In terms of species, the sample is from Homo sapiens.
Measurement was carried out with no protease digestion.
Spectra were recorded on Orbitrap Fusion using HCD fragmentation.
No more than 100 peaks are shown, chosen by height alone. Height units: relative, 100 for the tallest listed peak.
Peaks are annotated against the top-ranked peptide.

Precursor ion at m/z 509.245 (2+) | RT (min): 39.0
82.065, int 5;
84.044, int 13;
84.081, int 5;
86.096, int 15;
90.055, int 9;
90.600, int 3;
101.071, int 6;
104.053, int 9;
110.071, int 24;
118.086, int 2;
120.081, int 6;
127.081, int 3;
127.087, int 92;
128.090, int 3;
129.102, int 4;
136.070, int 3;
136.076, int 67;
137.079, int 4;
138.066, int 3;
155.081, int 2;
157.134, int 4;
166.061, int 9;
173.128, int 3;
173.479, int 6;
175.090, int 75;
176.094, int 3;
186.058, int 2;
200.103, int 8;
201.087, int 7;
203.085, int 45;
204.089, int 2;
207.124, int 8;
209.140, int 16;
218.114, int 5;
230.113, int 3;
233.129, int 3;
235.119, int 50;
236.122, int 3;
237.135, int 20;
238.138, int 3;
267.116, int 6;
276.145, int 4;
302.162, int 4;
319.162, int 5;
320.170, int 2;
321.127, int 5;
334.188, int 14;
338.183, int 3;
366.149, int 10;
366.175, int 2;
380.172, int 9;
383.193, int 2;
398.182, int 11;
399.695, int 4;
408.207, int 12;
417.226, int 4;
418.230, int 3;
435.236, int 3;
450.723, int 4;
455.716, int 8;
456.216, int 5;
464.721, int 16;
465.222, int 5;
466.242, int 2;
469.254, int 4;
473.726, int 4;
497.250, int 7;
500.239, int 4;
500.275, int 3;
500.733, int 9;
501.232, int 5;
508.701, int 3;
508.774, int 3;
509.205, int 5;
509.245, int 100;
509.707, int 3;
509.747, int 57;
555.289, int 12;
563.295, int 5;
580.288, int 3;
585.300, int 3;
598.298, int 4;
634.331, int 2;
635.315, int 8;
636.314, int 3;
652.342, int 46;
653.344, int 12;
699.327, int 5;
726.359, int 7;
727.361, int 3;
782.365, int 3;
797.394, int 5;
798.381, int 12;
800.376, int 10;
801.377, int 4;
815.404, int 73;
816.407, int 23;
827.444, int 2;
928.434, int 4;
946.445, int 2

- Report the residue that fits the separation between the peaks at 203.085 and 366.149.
  For a gap of 163.064, the match is tyrosine (Y), with residue mass 163.063.

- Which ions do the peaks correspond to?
  509.245	prec++
175.090	a2
815.404	y7
136.076	Imm-Y
509.747	prec++ 13C
235.119	internal PH
652.342	y6
203.085	b2
110.071	Imm-H
816.407	y7 13C
237.135	internal HV
464.721	b8++
209.140	internal HV-CO
334.188	internal PHV
84.044	Imm-Q-NH3
408.207	y7++
555.289	y5
798.381	y7-NH3
653.344	y6 13C
398.182	internal YPH
366.149	b3
800.376	b7
500.733	prec-NH3++
90.055	y1
104.053	Imm-M
207.124	internal PH-CO
635.315	y6-NH3
455.716	b8-H2O++
200.103	y2-H2O
201.087	y2-NH3
497.250	internal YPHV
101.071	Imm-Q
797.394	y7-H2O
465.222	b8++ 13C
563.295	internal PHVTQ
319.162	y3
699.327	b6
218.114	y2
501.232	prec-NH3++ 13C
456.216	b8-H2O++ 13C
137.079	Imm-Y 13C
399.695	y7-NH3++
473.726	y8++
500.239	prec-H2O++
928.434	b8
801.377	b7 13C
230.113	internal TQ
236.122	internal PH 13C
238.138	internal HV 13C
435.236	internal PHVT
338.183	internal HVT
176.094	a2 13C
636.314	y6-NH3 13C
782.365	b7-H2O
946.445	y8
466.242	internal HVTQ
634.331	y6-H2O
204.089	b2 13C
320.170	internal HVT-H2O

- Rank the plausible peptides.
  AMYPHVTQA
Confidence: 99%

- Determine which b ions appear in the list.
  b2, b3, b6, b7 and b8.

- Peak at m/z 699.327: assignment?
  Ion b6 is the peak at m/z 699.327: the first 6 residues (AMYPHV), charge 1+.